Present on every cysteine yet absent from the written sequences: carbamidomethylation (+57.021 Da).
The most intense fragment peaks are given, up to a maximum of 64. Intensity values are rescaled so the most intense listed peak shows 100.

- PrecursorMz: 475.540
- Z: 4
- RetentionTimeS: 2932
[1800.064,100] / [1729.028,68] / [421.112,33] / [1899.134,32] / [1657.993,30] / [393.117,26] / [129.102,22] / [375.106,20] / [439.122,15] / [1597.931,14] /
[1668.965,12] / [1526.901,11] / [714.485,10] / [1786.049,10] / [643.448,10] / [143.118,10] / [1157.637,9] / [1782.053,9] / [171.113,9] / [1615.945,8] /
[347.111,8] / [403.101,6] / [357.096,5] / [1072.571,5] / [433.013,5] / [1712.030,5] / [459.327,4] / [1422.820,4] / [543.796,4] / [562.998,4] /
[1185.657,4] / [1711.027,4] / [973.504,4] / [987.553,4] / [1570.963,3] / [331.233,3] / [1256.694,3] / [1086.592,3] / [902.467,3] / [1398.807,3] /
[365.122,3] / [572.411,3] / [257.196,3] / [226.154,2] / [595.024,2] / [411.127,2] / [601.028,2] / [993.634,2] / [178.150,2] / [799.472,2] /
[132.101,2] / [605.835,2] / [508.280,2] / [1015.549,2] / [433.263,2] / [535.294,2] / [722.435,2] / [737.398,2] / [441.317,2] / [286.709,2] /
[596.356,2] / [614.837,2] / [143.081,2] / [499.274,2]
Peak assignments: 132.10: y1 +L, 331.23: y3 +KA, 459.33: y4 +K, 572.41: y5 +L, 286.71: y5^2, 643.45: y6 +A, 714.49: y7 +A, 1570.96: y15, 1657.99: y16 +S, 1729.03: y17 +A, 433.01: y17^4, 1800.06: y18 +A, 171.11: b2 +VA, 1072.57: b11, 1185.66: b12 +L, 1256.69: b13 +A, 441.32: y4-H2O, 1711.03: y17-H2O, 1782.05: y18-H2O, 143.12: a2, 1899.13: p, 143.08: int. AA, 257.20: int. KK, 433.26: y17^4 13C, 1712.03: y17-H2O 13C
Best hit: VAASKERSGVSLAALKKAL
Reliability: 99%
Alternatives: -
PTMs: none
Formula: C83H151N25O25
Share of listed intensity explained: 56%
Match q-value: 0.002

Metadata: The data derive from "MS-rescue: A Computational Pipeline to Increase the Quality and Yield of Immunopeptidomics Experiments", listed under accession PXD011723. The specimen is from Homo sapiens. Conditions of this sample: strain: Jurkat; material: cells; health: T-cell acute lymphoblastic leukemia; treatment: lysis with sodium deoxycholate; dose: 0.25% (w/v); extract: HLA class I immunoprecipitation (W6/32); fraction: pooled even fractions. Keep in mind that nobody digested this sample with a protease before measuring it. Spectra from Orbitrap Fusion Lumos.